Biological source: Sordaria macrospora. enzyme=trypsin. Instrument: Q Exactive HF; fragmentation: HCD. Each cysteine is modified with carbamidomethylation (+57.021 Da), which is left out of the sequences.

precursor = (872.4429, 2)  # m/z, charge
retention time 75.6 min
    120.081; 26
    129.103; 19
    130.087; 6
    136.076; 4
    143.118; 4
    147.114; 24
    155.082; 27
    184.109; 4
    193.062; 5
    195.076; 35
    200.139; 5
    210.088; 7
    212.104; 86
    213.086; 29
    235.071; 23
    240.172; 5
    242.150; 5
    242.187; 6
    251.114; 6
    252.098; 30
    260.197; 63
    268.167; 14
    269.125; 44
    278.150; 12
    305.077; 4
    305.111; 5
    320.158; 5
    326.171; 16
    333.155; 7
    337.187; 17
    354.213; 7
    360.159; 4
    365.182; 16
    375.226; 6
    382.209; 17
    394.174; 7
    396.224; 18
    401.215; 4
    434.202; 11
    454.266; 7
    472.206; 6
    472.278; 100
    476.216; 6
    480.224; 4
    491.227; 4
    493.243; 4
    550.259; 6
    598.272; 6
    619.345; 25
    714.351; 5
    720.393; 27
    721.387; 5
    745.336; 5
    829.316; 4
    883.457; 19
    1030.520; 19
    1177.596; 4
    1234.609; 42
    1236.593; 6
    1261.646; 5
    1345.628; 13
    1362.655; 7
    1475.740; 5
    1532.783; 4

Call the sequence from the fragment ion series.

The precursor, m/z 872.4429 with charge state 2+, has neutral mass 1742.871 Da.

The y-ion series, read from the C-terminus, with a start of 19.018 (water plus a proton):
y1 147.114: +128.096 = K
y2 260.197: +113.083 = L/I
y3 375.226: +115.029 = D
y4 472.278: +97.052 = P
y5 619.345: +147.067 = F
y6 720.393: +101.048 = T
y7 883.457: +163.064 = Y
y8 1030.520: +147.063 = F
y9 1177.596: +147.076 = F
y10 1234.609: +57.013 = G
y ion 1532.783: +298.174 = a gap that this step does not resolve
Difference between MH+ and the last y ion: 211.10 = perhaps N + P (order unknown)

b ladder from the N-terminus, baseline proton = 1.007:
b2 212.104: +211.097 = perhaps N + P (order unknown)
b3 269.125: +57.021 = G
b4 382.209: +113.084 = L/I
b ion 714.351: +332.142 = a gap that this step does not resolve

Across the two ladders, b 382.209 to the complement of y 1234.609: 128.07 = Q

That gives [211.097]GLQGFFYTFPDLK; these steps do not settle the rest. L is written for L/I.

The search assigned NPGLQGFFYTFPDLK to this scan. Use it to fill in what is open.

NP accounts for the 211.097 gap (calc. 211.096).
Calculated mass 1742.867 Da; observed 1742.871 Da.

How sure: 99%
Peak assignments:
F immonium 120.081
y1-H2O 129.103
y1-NH3 130.087
Y immonium 136.076
y1 147.114
PG internal 155.082
a2 184.109
b2-NH3 195.076
b2 212.104
PD internal 213.086
LQ internal 242.150
y2-H2O 242.187
b3-H2O 251.114
b3-NH3 252.098
y2 260.197
PGL internal 268.167
b3 269.125
PDL internal 326.171
QGF internal 333.155
a4 354.213
FPD internal 360.159
b4-NH3 365.182
y3 375.226
b4 382.209
PGLQ internal 396.224
y4-H2O 454.266
y4 472.278
QGFF internal 480.224
b5-NH3 493.243
b6-NH3 550.259
y5 619.345
b7 714.351
y6 720.393
y7 883.457
y8 1030.520
y9 1177.596
y10 1234.609
y13 1532.783